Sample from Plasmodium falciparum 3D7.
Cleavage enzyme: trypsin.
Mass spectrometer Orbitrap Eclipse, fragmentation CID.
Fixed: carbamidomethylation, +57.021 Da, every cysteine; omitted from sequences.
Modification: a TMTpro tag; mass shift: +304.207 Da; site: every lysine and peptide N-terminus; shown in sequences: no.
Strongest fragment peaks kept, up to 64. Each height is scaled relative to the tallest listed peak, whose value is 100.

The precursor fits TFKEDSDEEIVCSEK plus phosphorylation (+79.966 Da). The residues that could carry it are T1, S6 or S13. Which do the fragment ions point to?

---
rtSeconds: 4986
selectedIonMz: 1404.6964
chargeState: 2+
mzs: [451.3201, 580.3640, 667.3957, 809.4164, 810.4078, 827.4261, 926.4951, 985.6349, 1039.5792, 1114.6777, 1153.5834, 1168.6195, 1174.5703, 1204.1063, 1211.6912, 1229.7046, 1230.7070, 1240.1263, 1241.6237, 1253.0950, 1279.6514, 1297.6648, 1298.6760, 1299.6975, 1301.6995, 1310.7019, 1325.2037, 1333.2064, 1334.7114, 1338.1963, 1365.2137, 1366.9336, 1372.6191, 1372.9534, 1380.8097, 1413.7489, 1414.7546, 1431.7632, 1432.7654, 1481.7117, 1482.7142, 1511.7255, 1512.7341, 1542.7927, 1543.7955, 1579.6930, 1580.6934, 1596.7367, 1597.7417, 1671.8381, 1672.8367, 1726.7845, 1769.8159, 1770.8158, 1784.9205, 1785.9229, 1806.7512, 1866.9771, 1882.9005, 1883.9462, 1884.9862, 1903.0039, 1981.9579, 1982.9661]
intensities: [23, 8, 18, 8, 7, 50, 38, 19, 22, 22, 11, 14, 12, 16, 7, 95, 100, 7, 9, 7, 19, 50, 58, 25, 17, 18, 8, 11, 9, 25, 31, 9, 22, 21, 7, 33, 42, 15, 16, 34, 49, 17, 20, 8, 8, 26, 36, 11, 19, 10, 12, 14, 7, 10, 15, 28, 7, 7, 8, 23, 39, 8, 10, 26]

S6 carries the modification: TFKEDS[Phospho]DEEIVCSEK. Supporting ion data: b4 at 1114.6777, b5 at 1229.7046 and y10 at 1579.6930. Fit: S6, not T1. Evidence: y4 at 827.4261, y5 at 926.4951 and y8 at 1297.6648. Fits S6. Does not fit S13.

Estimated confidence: 99%
Labelled peaks:
y1	451.32
y2	580.36
y3	667.40
y4-H2O	809.42
y4-NH3	810.41
y4	827.43
y5	926.50
b3	985.63
y6	1039.58
b4	1114.68
y7	1168.62
b5-H2O	1211.69
b5	1229.70
b5 iso1	1230.71
y8-H2O	1279.65
y8	1297.66
y8 iso1	1298.68
b7-H3PO4	1413.75
b7-H3PO4 iso1	1414.75
y10-H3PO4	1481.71
y10-H3PO4 iso1	1482.71
b7	1511.73
b7 iso1	1512.73
b8-H3PO4	1542.79
b8-H3PO4 iso1	1543.80
y10	1579.69
y10 iso1	1580.69
y11-H3PO4	1596.74
y11-H3PO4 iso1	1597.74
b9-H3PO4	1671.84
b9-H3PO4 iso1	1672.84
b9	1769.82
b9 iso1	1770.82
b10-H3PO4	1784.92
b10-H3PO4 iso1	1785.92
b10	1882.90
b11	1981.96